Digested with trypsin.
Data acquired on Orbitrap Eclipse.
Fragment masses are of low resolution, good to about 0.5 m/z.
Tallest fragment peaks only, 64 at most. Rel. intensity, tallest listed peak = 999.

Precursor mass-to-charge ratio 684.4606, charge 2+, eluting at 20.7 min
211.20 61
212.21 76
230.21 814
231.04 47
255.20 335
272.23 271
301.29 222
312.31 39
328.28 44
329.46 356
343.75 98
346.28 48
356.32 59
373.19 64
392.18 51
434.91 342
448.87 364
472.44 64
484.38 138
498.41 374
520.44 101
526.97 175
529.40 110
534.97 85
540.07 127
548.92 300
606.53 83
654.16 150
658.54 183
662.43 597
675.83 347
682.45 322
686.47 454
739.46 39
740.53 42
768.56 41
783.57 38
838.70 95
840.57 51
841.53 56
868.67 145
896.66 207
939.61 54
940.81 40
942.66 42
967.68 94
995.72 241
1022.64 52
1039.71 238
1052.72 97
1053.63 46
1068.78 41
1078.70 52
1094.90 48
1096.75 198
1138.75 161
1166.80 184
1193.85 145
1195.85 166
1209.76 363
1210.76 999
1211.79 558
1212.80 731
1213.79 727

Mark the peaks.
y2 +PR 272.23; y3 +T 373.19; y4 +V 472.44; y6 +PI 682.45; y7 +K(tmt) 1039.71; y7^2 520.44; b1 +(tmt)-V 329.46; b2 +K(tmt) 686.47; b3 +P 783.57; b4 +I 896.66; b4^2 448.87; b5 +V 995.72; b5^2 498.41; b6 +T 1096.75; b6^2 548.92; b7 +P 1193.85; y2-NH3 255.20; y3-NH3 356.32; y7-NH3 1022.64; b6-H2O 1078.70; a1 301.29; a2 658.54; a4 868.67; a5 967.68; a6 1068.78; precursor-H2O^2 675.83

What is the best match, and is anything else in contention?
(tmt)-VK(tmt)PIVTPR
Confidence in the match: 99%

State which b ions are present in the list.
b1, b2, b3, b4, b5, b6 and b7.

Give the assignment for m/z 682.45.
m/z 682.45 is labelled y6, which refers to the last 6 residues (PIVTPR), charge 1+.

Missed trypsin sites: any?
There are none.

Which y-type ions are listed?
y2, y3, y4, y6 and y7.